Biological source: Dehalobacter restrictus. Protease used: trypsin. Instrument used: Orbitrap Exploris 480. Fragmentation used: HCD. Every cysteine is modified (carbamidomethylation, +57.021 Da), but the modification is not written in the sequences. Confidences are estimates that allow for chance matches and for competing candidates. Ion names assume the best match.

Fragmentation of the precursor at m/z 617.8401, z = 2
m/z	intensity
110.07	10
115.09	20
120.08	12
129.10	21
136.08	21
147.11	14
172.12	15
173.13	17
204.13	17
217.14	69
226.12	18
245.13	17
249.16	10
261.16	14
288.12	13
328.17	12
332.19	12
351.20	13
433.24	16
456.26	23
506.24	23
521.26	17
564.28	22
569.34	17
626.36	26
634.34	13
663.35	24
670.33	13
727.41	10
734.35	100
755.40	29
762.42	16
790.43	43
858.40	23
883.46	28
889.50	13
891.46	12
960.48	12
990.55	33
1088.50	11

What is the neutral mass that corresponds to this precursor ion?
Result 1233.666 Da; calc: (m/z − 1.00728) × 2.

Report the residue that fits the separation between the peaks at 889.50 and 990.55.
The match is threonine (T): gap 101.05, residue mass 101.05.

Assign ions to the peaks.
147.11: y1 +K | 521.26: y5 | 634.34: y6 +I | 790.43: y8 +GV | 889.50: y9 +V | 990.55: y10 +T | 245.13: b2 +MI | 129.10: y1-H2O | 328.17: b3-H2O | 217.14: a2

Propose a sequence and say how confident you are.
MITVGVITASDK
Estimated confidence: 0.99
Probably co-isolated: RVAELGEQITNEYFGK, 3+, precursor 618.65. Ions: 204.13: y2 | 351.20: y3 | 456.26: b4 | 569.34: b5 | 626.36: b6 | 755.40: b7 | 858.40: y7 | 883.46: b8